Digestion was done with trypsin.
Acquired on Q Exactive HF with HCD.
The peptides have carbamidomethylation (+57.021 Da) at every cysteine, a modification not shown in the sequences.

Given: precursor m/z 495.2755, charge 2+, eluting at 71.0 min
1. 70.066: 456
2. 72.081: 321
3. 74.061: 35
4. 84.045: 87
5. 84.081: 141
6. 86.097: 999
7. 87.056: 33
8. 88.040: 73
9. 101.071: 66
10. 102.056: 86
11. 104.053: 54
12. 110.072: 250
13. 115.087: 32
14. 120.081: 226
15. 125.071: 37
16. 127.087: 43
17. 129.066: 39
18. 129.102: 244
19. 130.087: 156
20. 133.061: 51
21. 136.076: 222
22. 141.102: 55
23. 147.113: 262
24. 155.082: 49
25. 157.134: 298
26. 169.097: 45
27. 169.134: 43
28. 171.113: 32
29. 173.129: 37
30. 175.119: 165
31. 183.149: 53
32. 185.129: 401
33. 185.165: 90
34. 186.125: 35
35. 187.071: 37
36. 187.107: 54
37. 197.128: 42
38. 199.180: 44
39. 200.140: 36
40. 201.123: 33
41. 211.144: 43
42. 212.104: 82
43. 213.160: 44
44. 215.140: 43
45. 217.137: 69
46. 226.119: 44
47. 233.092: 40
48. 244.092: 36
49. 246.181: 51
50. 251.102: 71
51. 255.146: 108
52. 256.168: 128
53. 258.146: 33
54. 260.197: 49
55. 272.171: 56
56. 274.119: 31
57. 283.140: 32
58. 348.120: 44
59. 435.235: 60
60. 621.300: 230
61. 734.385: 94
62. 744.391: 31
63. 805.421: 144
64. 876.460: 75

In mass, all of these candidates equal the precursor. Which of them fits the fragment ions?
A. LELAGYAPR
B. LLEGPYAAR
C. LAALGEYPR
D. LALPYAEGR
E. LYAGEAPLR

C, i.e. LAALGEYPR. Match counts for b and y ions: 3 for A, 3 for B, 9 for C, 4 for D and 2 for E.

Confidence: very high, 99%
Peaks accounted for:
* 86.097 = imm. L/I
* 70.066 = imm. P
* 185.129 = b2
* 157.134 = a2
* 621.300 = y5
* 136.076 = imm. Y
* 175.119 = y1
* 805.421 = y7
* 256.168 = b3
* 255.146 = y2-NH3
* 734.385 = y6
* 84.045 = imm. E-H2O
* 102.056 = imm. E
* 876.460 = y8
* 435.235 = y3
* 272.171 = y2
* 187.071 = GE internal
* 171.113 = LG internal